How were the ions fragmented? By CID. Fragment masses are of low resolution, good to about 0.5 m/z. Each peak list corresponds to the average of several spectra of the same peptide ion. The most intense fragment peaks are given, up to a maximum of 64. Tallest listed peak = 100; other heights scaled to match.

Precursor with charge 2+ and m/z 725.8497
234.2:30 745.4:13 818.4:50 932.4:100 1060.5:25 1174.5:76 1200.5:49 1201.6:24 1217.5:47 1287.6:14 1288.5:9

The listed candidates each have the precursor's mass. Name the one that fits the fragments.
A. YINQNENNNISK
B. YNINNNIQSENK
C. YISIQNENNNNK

It's A: YINQNENNNISK. Matching the b and y ions to the spectrum gives 7 for A, 2 for B and 2 for C.

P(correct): 99%
Peak identities: y2 234.2 | b6-NH3 745.4 | y7 818.4 | y8 932.4 | y9 1060.5 | y10 1174.5 | b10-NH3 1200.5 | b10-NH3 13C 1201.6 | b10 1217.5 | y11 1287.6 | y11 13C 1288.5